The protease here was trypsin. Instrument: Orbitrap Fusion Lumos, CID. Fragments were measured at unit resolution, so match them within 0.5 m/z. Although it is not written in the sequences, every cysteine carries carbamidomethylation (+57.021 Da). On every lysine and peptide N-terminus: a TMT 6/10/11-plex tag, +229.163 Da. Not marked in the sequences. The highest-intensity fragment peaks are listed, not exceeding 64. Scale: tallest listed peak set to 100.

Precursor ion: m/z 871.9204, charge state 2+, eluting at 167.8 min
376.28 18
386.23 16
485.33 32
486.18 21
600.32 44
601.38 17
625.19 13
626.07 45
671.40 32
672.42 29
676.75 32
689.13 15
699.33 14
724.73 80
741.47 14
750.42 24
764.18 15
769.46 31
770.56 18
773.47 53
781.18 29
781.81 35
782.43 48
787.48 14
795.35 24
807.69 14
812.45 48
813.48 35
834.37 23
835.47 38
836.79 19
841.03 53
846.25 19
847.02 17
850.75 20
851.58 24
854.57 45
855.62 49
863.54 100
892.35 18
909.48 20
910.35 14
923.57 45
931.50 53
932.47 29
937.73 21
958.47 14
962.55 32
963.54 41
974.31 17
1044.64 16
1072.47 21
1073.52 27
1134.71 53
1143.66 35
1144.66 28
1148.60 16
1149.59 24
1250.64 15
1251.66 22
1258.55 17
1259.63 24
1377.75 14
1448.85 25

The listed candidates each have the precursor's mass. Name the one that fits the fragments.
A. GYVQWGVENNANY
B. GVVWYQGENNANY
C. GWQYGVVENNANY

Candidate B.

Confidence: high
What each peak is: y_8 = 909.48; y_9 = 1072.47; y_10 = 1258.55; b_2 = 386.23; b_3 = 485.33; b_4 = 671.40; b_5 = 834.37; b_6 = 962.55; b_8 = 1148.60; y_8-NH3 = 892.35; y_8 isotope = 910.35